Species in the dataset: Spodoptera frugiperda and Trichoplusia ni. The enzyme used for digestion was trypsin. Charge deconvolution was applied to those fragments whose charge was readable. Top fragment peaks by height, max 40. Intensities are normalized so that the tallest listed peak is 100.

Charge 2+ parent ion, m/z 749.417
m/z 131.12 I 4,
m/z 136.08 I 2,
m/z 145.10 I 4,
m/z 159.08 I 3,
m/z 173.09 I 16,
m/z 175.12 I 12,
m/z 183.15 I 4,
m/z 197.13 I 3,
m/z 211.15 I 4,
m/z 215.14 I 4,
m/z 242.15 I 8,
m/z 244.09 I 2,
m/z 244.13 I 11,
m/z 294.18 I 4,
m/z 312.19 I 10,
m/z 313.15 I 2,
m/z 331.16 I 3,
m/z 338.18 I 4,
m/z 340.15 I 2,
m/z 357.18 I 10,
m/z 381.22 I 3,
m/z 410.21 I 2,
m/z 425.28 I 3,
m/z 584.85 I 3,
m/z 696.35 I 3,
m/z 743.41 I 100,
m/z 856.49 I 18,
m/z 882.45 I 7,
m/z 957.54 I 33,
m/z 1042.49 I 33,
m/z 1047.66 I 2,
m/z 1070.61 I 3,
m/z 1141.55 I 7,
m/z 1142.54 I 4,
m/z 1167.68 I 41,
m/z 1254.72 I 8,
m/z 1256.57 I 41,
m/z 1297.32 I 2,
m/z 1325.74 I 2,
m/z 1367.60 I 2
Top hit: TAASPLTLPTSPSVR
How sure: 0.99
Modifications: none | Chemical formula: C65H112N18O22 | Calculated monoisotopic mass: 1496.8199 Da | Share of listed intensity explained: 67% | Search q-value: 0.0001 | Taxon: Trichoplusia ni | Residues whose order the peaks leave open: T1-A2, P9-V14
Labelled peaks: {"145.10": "a_2", "159.08": "AS internal", "173.09": "b_2", "175.12": "y_1", "183.15": "PL-CO internal", "197.13": "LT-H2O internal", "211.15": "PL internal", "215.14": "LT internal", "244.13": "b_3", "294.18": "PLT-H2O internal", "312.19": "PLT internal", "313.15": "b_4-H2O", "331.16": "b_4", "410.21": "b_5-H2O", "425.28": "PLTL internal", "743.41": "y_7", "856.49": "y_8", "957.54": "y_9", "1070.61": "y_10", "1167.68": "y_11", "1254.72": "y_12", "1325.74": "y_13"}